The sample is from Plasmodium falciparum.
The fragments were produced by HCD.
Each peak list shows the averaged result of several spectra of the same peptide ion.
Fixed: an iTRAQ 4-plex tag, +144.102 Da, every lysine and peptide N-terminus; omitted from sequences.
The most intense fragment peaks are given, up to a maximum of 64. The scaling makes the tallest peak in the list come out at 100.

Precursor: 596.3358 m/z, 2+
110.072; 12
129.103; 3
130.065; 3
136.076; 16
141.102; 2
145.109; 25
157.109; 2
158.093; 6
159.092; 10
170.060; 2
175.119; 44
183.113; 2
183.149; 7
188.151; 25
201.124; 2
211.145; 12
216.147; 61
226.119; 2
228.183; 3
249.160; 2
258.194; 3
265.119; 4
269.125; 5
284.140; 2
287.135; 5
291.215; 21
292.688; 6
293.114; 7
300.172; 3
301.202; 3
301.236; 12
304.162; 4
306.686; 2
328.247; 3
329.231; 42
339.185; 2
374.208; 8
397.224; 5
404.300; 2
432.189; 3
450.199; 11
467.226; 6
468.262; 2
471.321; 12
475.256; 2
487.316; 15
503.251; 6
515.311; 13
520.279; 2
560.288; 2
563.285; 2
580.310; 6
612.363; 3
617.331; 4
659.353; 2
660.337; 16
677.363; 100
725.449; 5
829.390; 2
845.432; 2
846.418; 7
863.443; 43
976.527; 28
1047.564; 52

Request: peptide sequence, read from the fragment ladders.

Precursor: m/z 596.3358; charge: 2+; neutral mass: 1190.657 Da.

y ions in order from the C-terminus, measured from water plus a proton (19.018):
y1 175.119: +156.101 = R
y2 304.162: +129.043 = E
y3 467.226: +163.064 = Y
y4 580.310: +113.084 = L/I
y5 677.363: +97.053 = P
y6 863.443: +186.080 = W
y7 976.527: +113.084 = L/I
MH+ - last y ion: 215.14 = A with the terminal +144.10

The b ions, taken from the N-terminus, build up from a proton (1.007):
b1 216.147: +215.140 = A with the terminal +144.10
b2 329.231: +113.084 = L/I
b3 515.311: +186.080 = W
b4 612.363: +97.052 = P
b5 725.449: +113.086 = L/I
The last b ion falls 448.20 short of MH+ minus water, which corresponds to an unassigned stretch

The matched sequence, AIWPLYER, has a theoretical mass of 1190.657 Da. The mass differences alone cannot distinguish L from I.

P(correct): 99%
Ions assigned:
175.119	y1
304.162	y2
467.226	y3
580.310	y4
677.363	y5
339.185	y5^2
863.443	y6
976.527	y7
216.147	b1
329.231	b2
515.311	b3
612.363	b4
725.449	b5
157.109	y1-18
158.093	y1-17
287.135	y2-17
450.199	y3-17
563.285	y4-17
659.353	y5-18
660.337	y5-17
845.432	y6-18
846.418	y6-17
188.151	a1
301.236	a2
487.316	a3
183.149	int. PL-28
211.145	int. PL
265.119	int. YE-28
284.140	int. WP
293.114	int. YE
300.172	int. IW
374.208	int. PLY
397.224	int. IWP
503.251	int. PLYE
560.288	int. WPLY
136.076	immonium Y
159.092	immonium W
145.109	intact tag